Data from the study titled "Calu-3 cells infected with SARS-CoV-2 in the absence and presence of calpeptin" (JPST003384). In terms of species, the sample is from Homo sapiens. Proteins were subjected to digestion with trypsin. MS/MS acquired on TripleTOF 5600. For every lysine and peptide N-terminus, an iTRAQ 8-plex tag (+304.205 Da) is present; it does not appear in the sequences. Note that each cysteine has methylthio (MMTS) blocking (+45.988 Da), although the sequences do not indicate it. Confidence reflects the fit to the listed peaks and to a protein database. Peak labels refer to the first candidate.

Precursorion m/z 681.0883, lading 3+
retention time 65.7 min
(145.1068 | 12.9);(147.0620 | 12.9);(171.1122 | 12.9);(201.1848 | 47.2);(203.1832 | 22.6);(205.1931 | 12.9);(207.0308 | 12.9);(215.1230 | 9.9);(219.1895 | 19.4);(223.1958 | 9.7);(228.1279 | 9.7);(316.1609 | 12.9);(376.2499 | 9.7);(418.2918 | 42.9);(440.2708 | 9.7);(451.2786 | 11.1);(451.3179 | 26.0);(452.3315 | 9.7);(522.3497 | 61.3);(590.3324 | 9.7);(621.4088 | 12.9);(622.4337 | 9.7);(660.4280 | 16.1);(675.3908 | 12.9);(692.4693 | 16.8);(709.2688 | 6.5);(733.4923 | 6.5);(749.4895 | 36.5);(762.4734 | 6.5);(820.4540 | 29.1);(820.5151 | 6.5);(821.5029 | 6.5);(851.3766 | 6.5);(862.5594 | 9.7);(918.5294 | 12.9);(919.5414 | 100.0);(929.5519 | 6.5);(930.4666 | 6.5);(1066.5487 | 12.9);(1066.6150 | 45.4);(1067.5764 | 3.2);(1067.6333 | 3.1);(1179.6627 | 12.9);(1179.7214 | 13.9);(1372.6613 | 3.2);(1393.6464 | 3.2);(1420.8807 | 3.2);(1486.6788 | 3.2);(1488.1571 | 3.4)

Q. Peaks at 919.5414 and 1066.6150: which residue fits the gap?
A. With a residue mass of 147.0684, phenylalanine (F) matches the gap of 147.0736.

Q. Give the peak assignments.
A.
* 919.5414 = b6
* 522.3497 = y2
* 1066.6150 = b7
* 418.2918 = b1
* 749.4895 = y5
* 451.3179 = y1
* 692.4693 = y4
* 171.1122 = IG internal
* 862.5594 = y6

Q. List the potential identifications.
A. LSSLDVFIIGAVAK
Confidence: high

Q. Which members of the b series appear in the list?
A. b1, b6 and b7.